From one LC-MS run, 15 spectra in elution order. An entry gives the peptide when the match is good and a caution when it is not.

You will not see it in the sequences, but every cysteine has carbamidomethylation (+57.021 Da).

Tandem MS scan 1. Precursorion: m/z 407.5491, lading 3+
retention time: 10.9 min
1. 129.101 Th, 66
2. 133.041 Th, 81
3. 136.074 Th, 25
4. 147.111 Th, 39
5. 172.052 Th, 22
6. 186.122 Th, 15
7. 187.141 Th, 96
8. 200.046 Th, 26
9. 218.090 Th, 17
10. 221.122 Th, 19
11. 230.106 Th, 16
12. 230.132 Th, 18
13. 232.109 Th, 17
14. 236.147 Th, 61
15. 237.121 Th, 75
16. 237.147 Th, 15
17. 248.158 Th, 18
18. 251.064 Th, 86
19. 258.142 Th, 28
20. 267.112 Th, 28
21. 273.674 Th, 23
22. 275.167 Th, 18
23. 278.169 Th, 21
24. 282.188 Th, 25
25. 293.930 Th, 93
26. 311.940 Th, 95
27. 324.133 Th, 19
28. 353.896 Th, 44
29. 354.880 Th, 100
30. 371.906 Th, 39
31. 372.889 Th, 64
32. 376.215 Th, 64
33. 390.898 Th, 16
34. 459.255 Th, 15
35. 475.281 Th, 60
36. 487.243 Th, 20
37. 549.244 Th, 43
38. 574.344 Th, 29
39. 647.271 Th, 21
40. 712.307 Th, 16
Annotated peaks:
147.11  y1 +K
275.17  y2 +Q
376.22  y3 +T
475.28  y4 +V
574.34  y5 +V
186.12  b2 +GK
487.24  b5 +DSV
647.27  b6 +C
129.10  y1-H2O
258.14  y2-NH3
133.04  immonium C(cam)
Top hit: GKDSVCVVTQK - firm, 99%
Intensity explained: 28%
Precursor neutral mass: 1219.625 Da

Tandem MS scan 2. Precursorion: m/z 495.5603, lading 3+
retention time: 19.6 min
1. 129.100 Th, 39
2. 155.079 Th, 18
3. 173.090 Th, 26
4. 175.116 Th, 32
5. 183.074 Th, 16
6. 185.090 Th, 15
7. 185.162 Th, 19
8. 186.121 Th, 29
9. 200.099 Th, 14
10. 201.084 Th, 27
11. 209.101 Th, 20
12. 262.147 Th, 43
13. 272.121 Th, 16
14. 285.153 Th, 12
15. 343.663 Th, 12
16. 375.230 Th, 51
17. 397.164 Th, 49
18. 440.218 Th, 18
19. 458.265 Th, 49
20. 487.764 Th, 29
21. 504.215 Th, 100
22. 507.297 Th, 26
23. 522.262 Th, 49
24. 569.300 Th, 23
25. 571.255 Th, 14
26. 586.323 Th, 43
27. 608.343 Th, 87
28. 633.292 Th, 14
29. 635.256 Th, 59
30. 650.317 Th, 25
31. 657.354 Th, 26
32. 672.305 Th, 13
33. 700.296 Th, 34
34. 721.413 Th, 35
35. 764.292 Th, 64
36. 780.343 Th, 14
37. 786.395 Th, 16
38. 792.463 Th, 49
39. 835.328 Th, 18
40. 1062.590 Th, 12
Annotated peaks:
175.12  y1 +R
262.15  y2 +S
375.23  y3 +L
522.26  y4 +M(ox)
650.32  y5 +Q
504.22  b4
635.26  b5 +M
764.29  b6 +E
835.33  b7 +A
458.27  y4-CH4SO
586.32  y5-CH4SO
633.29  y5-NH3
657.35  y6-CH4SO
786.40  y7-CH4SO
440.22  b4-CH4SO
571.26  b5-CH4SO
700.30  b6-CH4SO
Top hit: M(ox)RAEMEAQM(ox)LSR - firm, 98%
Intensity explained: 52%
Precursor neutral mass: 1483.659 Da

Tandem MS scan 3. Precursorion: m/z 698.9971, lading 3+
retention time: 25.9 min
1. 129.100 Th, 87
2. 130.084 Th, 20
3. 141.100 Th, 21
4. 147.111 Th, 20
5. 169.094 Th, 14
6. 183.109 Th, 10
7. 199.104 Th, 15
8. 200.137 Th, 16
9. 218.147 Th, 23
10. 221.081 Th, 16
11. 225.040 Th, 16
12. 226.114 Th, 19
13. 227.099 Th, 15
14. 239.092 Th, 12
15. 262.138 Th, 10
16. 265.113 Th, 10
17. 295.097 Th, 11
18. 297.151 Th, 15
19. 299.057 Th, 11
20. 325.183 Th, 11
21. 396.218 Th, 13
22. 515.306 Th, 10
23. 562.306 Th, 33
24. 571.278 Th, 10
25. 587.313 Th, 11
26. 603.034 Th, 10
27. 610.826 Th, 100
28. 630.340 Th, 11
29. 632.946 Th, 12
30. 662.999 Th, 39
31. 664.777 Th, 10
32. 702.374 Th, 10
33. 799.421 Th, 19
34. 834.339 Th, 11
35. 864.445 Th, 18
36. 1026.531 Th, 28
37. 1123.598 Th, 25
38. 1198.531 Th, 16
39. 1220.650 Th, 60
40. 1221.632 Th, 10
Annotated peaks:
147.11  y1 +K
218.15  y2 +A
630.34  y6
864.45  y8 +PH
1198.53  y11 +SCS
200.14  b2 +KA
664.78  b12(2+)
834.34  b15(2+) +HDS
129.10  y1-H2O
130.08  y1-NH3
183.11  b2-NH3
Top hit: KAPEENVESCSPHDSPIAK - good, 90%
Intensity explained: 29%
Precursor neutral mass: 2093.969 Da

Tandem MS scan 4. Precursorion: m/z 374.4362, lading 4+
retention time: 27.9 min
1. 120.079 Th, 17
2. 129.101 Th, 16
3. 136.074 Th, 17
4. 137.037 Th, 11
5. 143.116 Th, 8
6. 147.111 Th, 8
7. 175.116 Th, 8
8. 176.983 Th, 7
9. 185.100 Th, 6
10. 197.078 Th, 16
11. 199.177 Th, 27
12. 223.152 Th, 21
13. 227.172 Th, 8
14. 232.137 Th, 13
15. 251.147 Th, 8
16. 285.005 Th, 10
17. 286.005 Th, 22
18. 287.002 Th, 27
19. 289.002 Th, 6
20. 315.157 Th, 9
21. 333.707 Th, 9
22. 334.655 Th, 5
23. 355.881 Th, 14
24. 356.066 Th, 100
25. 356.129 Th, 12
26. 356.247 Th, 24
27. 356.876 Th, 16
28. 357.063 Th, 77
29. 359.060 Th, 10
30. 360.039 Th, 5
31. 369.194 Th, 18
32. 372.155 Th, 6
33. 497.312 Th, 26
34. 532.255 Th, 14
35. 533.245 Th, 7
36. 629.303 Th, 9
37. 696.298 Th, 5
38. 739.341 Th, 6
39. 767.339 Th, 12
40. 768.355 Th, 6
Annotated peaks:
175.12  y1 +R
232.14  y2 +G
369.19  y3 +H
185.10  y3(2+)
532.26  y4 +Y
629.30  y5 +P
315.16  y5(2+)
143.12  a2
120.08  immonium F
136.07  immonium Y
Top hit: VAFDRGGYPYHGR - good, 90%
Intensity explained: 18%
Precursor neutral mass: 1493.716 Da

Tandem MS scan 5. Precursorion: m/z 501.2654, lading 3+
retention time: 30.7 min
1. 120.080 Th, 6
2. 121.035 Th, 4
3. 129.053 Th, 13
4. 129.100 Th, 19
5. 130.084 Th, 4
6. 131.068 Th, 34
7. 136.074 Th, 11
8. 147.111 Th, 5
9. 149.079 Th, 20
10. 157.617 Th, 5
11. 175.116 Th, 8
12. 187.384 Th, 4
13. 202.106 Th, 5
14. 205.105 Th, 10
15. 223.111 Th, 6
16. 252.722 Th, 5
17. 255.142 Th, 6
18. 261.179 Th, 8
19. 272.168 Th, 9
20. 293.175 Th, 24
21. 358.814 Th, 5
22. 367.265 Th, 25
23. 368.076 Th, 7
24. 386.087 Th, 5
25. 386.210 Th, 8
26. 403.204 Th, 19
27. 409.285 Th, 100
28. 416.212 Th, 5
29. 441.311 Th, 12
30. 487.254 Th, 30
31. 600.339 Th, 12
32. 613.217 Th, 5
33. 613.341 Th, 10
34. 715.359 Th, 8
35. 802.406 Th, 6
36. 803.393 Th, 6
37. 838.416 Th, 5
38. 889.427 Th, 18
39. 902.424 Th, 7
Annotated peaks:
175.12  y1 +R
272.17  y2 +P
386.21  y3 +N
487.25  y4 +T
600.34  y5 +L
715.36  y6 +D
802.41  y7 +S
889.43  y8 +S
403.20  b3 +VRM(ox)
202.11  b3(2+)
613.34  b5 +PI
902.42  b8 +SSD
255.14  y2-NH3
120.08  b2-NH3(2+)
Top hit: VRM(ox)PISSDLTNPR - firm, 99%
Intensity explained: 31%
Precursor neutral mass: 1500.774 Da

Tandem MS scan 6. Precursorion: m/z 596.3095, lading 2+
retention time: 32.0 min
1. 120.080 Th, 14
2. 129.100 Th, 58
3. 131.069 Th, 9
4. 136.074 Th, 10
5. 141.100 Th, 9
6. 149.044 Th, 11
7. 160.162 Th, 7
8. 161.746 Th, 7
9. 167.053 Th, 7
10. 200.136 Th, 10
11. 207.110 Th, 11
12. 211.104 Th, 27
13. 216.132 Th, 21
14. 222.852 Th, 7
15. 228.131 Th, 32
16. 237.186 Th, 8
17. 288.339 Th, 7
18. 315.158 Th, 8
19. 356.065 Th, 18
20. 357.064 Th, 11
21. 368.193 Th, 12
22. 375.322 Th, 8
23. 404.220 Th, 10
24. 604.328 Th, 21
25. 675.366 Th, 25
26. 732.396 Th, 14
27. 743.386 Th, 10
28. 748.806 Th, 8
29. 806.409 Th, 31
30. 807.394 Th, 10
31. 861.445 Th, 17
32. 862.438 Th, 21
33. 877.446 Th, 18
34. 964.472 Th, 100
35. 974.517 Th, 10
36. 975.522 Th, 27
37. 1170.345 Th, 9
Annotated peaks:
404.22  y4
604.33  y6 +SI
675.37  y7 +A
806.41  y8 +M
877.45  y9 +A
964.47  y10 +S
228.13  b2 +VQ
211.10  b2-NH3
368.19  b4-H2O
200.14  a2
Top hit: VQSAMASIAASR - good, 90%
Intensity explained: 44%
Precursor neutral mass: 1190.604 Da

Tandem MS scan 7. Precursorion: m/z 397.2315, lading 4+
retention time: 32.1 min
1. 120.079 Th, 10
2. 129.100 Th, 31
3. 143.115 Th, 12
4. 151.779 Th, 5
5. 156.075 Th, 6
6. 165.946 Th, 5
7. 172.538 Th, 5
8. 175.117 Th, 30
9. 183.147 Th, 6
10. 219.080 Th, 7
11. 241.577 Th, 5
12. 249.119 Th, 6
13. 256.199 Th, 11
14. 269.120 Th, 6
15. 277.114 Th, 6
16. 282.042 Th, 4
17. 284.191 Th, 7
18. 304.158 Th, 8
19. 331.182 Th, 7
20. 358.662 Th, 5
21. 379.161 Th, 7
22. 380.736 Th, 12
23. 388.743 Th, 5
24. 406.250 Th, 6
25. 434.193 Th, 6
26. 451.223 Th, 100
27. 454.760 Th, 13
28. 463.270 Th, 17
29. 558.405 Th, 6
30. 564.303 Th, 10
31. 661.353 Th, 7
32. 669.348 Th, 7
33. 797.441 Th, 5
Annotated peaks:
175.12  y1 +R
304.16  y2 +E
451.22  y3 +F
564.30  y4 +L
661.35  y5 +P
331.18  y5(2+)
129.10  b2(2+) +KK
406.25  b7(2+)
463.27  b8(2+) +N
434.19  y3-NH3
454.76  b8-NH3(2+)
249.12  int. FE-CO
277.11  int. FE
669.35  int. PEKVTN
120.08  immonium F
Top hit: KKPEKVTNPLFER - firm, 99%
Intensity explained: 69%
Precursor neutral mass: 1584.897 Da

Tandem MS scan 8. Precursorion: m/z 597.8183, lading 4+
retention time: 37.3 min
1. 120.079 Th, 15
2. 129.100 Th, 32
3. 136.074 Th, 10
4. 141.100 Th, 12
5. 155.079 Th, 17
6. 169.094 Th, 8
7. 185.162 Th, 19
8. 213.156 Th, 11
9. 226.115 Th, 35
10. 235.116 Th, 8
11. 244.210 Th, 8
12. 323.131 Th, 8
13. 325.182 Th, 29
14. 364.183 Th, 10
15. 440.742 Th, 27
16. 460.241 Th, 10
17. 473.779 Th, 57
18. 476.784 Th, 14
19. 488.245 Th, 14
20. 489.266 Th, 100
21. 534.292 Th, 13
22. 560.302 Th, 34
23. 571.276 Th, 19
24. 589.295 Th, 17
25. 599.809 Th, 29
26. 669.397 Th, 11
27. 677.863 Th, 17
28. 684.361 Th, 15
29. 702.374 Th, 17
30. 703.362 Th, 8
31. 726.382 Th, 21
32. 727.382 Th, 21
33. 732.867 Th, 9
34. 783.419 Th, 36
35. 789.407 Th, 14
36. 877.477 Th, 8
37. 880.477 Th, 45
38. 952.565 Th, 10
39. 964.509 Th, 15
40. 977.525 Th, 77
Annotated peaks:
534.29  y4
877.48  y7 +NTK
964.51  y8 +S
599.81  y10(2+) +PH
726.38  y13(2+) +PGV
460.24  b9-H2O(2+)
120.08  immonium F
136.07  immonium Y
Top hit: EAVKHFGPAPGVPHSNTKPYVR - tentative, 60% / something unlisted - tentative, 40%
Precursor neutral mass: 2387.244 Da

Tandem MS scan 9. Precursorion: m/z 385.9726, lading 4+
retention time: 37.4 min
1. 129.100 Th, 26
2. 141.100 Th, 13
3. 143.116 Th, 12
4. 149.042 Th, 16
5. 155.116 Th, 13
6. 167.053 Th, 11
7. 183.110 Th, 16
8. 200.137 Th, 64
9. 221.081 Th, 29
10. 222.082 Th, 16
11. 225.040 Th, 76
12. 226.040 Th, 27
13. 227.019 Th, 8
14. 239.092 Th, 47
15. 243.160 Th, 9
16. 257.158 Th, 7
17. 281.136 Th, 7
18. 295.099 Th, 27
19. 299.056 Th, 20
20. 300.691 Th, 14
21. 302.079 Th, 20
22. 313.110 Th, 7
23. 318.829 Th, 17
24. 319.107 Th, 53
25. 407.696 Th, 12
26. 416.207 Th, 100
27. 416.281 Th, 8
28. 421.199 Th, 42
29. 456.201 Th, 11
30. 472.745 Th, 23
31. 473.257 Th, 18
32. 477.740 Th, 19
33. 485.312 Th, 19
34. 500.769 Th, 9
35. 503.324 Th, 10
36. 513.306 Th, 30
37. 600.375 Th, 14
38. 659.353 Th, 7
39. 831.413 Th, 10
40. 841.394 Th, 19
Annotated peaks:
503.32  y4
600.38  y5 +P
300.69  y5(2+)
500.77  y9(2+)
200.14  y3-NH3(2+)
485.31  y4-H2O
243.16  y4-H2O(2+)
143.12  a2
Top hit: VAEKLGLDDPSKLR - tentative, 60% / something unlisted - tentative, 40%
Precursor neutral mass: 1539.861 Da

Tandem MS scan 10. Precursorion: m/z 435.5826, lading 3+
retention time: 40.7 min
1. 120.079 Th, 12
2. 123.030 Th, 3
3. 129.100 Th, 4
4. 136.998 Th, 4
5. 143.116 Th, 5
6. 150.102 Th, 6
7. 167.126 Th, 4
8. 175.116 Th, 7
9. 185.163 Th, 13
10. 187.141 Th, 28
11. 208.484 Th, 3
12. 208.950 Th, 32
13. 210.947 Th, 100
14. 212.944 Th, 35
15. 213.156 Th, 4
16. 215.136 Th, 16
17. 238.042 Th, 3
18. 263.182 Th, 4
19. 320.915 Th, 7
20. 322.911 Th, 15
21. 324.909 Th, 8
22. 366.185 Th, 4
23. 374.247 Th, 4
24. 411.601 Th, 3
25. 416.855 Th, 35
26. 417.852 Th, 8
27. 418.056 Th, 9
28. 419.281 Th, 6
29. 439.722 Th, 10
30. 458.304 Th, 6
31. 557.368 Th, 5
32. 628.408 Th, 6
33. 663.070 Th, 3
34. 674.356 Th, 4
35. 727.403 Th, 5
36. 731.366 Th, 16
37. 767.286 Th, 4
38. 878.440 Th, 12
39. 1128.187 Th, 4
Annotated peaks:
175.12  y1 +R
374.25  y3 +AK
674.36  y6 +GQD
731.37  y7 +G
366.19  y7(2+)
878.44  y8 +F
439.72  y8(2+)
215.14  b2 +TL
187.14  a2
120.08  immonium F
Top hit: TLVIFGGQDAKR - firm, 99%
Intensity explained: 25%
Precursor neutral mass: 1303.726 Da

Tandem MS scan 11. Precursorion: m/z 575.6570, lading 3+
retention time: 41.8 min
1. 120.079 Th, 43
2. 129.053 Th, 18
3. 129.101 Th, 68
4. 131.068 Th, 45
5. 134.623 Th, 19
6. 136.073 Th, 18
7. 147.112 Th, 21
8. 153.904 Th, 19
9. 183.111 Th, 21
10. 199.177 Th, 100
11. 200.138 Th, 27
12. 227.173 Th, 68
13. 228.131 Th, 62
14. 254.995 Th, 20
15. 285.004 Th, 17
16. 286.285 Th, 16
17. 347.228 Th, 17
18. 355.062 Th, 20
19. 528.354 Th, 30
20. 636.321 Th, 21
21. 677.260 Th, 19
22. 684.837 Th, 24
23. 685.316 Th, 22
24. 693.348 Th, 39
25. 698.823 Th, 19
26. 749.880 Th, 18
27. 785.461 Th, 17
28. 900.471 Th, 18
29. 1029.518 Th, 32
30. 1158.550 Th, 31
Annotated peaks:
147.11  y1 +K
528.35  y4 +PRK
785.46  y6 +EQ
900.47  y7 +D
1029.52  y8 +E
1158.55  y9 +E
636.32  y10(2+) +L
693.35  y11(2+) +N
749.88  y12(2+) +I
227.17  b2 +LL
129.10  y1-H2O
684.84  y11-NH3(2+)
199.18  a2
Top hit: LLINLEEDEQPRKK - firm, 99%
Intensity explained: 54%
Precursor neutral mass: 1723.949 Da

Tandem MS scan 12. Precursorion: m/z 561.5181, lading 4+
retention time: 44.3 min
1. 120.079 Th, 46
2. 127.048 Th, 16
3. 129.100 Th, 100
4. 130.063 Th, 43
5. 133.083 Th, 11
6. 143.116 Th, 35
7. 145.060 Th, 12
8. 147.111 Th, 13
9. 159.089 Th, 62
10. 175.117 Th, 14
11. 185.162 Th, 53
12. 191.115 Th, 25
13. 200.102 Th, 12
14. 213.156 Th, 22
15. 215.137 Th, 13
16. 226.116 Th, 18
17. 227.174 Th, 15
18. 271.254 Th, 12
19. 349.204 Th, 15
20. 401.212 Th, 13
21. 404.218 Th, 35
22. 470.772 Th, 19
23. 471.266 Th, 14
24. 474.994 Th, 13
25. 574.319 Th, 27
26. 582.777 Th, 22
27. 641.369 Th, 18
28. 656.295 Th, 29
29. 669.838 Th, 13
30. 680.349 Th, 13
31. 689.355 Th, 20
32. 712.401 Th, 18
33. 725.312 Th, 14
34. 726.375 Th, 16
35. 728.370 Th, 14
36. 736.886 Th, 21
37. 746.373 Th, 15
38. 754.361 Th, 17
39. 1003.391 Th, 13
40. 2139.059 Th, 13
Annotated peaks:
175.12  y1 +R
404.22  y3 +QT
574.32  y5 +GL
689.36  y6 +D
746.37  y7 +G
582.78  b10(2+)
656.30  b11(2+) +M(ox)
728.37  y7-H2O
120.08  immonium F
159.09  immonium W
Top hit: KAQTSTDRFEM(ox)WGDGLQTR - good, 90%
Intensity explained: 31%
Precursor neutral mass: 2242.043 Da

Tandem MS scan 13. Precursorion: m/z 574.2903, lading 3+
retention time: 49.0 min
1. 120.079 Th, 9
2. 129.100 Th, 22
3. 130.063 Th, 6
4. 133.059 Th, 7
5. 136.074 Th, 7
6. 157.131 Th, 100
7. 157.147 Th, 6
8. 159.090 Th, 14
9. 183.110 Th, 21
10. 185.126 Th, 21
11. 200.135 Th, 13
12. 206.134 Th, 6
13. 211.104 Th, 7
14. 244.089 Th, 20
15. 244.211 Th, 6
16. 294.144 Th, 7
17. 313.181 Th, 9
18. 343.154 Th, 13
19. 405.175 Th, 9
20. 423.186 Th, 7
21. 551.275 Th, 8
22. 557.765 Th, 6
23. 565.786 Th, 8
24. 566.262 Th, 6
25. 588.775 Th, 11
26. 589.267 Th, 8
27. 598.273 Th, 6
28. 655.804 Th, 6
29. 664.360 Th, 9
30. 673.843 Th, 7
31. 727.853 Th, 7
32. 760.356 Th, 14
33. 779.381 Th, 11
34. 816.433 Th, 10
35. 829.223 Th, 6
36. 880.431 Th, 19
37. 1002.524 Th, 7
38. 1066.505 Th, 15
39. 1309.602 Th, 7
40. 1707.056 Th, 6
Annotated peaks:
294.14  y2 +M(ox)K
423.19  y3 +E
551.28  y4 +K
664.36  y5 +I
779.38  y6 +D
880.43  y7 +T
1066.51  y8 +W
1309.60  y10 +DQ
185.13  b2 +AI
313.18  b3 +Q
129.10  y1-H2O
405.18  y3-H2O
816.43  y7-CH4SO
588.78  y9-H2O(2+)
589.27  y9-NH3(2+)
760.36  y12-NH3(2+)
157.13  a2
244.09  int. DQ
343.15  int. QVD
159.09  immonium W
Top hit: AIQVDQWTDIKEM(ox)K - firm, 99%
Intensity explained: 69%
Precursor neutral mass: 1719.849 Da

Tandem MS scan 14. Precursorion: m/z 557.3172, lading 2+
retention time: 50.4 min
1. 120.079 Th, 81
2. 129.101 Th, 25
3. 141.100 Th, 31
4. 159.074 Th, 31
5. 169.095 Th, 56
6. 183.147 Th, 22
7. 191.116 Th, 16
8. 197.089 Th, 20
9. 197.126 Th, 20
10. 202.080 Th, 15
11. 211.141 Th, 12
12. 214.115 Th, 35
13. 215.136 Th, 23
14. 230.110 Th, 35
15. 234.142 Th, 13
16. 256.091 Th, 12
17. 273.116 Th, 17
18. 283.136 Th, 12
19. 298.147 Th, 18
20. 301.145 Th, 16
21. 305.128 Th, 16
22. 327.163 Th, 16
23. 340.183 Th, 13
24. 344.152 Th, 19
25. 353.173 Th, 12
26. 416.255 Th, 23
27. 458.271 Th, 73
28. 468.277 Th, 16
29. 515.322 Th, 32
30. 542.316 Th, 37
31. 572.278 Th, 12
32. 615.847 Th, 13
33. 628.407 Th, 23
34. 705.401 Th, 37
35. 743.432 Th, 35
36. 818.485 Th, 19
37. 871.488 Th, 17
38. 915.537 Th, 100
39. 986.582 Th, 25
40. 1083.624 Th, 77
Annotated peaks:
416.26  y3 +LQR
515.32  y4 +V
628.41  y5 +I
743.43  y6 +D
871.49  y7 +Q
353.17  b3-H2O
215.14  a2
Top hit: ELQDIVLQR - good, 90%
Intensity explained: 15%
Precursor neutral mass: 1112.620 Da

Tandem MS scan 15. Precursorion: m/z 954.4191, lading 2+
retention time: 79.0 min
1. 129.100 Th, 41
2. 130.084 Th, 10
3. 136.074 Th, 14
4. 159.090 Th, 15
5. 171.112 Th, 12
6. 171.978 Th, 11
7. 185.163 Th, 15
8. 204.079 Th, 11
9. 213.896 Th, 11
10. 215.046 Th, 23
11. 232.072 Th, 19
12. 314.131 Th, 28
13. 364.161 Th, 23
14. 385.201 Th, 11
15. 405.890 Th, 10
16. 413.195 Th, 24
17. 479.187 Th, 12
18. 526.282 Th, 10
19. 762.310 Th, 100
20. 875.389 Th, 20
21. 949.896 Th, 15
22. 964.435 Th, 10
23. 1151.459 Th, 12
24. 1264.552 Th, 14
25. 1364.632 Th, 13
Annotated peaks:
364.16  y3 +GCK
479.19  y4 +D
762.31  y6 +PW
875.39  y7 +I
1151.46  y9 +EM(ox)
1264.55  y10 +L
232.07  b2 +AC
129.10  y1-H2O
130.08  y1-NH3
204.08  a2
314.13  int. PTD
413.20  int. PTDV
526.28  int. PTDVL
159.09  immonium W
Top hit: ACPTDVLEM(ox)IPWDGCK - good, 90%
Intensity explained: 70%
Precursor neutral mass: 1906.824 Da

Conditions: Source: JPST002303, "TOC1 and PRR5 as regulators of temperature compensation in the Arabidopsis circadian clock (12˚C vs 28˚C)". The analysed material came from Arabidopsis thaliana. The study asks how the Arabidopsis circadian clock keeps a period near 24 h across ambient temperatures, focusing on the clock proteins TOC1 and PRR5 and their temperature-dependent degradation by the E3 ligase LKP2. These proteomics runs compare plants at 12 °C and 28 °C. Enzyme used for proteolysis: trypsin. Peptides were fragmented with HCD and the spectra were recorded on Orbitrap Exploris 480.